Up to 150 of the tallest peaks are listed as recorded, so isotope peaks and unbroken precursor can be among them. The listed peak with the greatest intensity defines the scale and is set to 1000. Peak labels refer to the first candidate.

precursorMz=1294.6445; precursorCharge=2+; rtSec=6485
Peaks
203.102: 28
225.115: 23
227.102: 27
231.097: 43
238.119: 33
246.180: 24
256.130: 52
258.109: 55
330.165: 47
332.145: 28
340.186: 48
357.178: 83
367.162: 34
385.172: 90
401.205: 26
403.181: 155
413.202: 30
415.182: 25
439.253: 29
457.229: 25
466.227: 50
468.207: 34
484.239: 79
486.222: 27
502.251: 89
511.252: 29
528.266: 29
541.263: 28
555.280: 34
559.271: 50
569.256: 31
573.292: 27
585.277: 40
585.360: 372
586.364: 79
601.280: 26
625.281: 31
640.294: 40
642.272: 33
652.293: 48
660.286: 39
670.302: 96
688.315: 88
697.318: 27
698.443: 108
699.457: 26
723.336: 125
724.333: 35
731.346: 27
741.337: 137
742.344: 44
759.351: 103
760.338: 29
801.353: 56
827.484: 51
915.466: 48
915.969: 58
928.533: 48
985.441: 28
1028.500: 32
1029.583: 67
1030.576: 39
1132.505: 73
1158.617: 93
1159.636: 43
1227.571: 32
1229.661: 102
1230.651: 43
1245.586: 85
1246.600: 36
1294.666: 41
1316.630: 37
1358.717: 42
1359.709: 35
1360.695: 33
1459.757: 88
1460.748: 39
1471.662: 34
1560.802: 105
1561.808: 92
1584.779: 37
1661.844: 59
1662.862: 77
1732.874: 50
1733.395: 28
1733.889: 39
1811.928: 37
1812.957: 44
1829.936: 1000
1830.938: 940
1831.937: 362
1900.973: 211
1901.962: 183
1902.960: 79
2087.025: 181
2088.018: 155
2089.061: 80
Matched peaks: 246.18 y_2+, 585.36 y_5+, 698.44 y_6+, 827.48 y_7+, 928.53 y_8+, 1029.58 y_9+, 1158.62 y_10+, 1229.66 y_11+, 1358.72 y_12+, 1459.76 y_13+, 1560.80 y_14+, 1661.84 y_15+, 1732.87 y_16+, 1829.94 y_17+, 915.47 y_17++, 1900.97 y_18+, 2087.03 y_20+, 403.18 b_4+, 502.25 b_5+, 559.27 b_6+, 688.32 b_7+, 759.35 b_8+, 1028.50 b_11+, 1811.93 y_17-H2O+, 256.13 b_3-H2O+, 385.17 b_4-H2O+, 484.24 b_5-H2O+, 541.26 b_6-H2O+, 670.30 b_7-H2O+, 741.34 b_8-H2O+, 203.10 int. TT, 227.10 int. PE, 231.10 int. TE, 258.11 int. GEA, 330.17 int. TEV, 332.15 int. TTE, 340.19 int. ELP, 357.18 int. VGEA, 415.18 int. EVGE, 439.25 int. PEIV, 601.28 int. PATTTE, 586.36 y_5+ isotope, 742.34 b_8-H2O+ isotope, 915.97 y_17++ isotope, 1359.71 y_12+ isotope, 1460.75 y_13+ isotope, 1561.81 y_14+ isotope, 1662.86 y_15+ isotope, 1733.89 y_16+ isotope, 1830.94 y_17+ isotope, 1831.94 y_17+ 2nd isotope, 1901.96 y_18+ isotope, 1902.96 y_18+ 2nd isotope, 2088.02 y_20+ isotope
Plausible peptides:
1) ATTEVGEAPATTTEAETTELPEIVK, 0.99
Formula: C110H182N26O45; Intensity explained: 79%; Observed mass: 2587.274 Da; Residues whose order the peaks leave open: A1-E4, P21-I23, V24-K25

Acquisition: In terms of species, the sample is from Arabidopsis thaliana. Conditions of this sample: material: seedlings; time: 8 days growth, 6 h biotin labelling; medium: liquid medium; extract: streptavidin-purified biotinylated proteins, on-bead trypsin digest. Proteolysis was carried out with trypsin. Data were collected on Q Exactive Plus.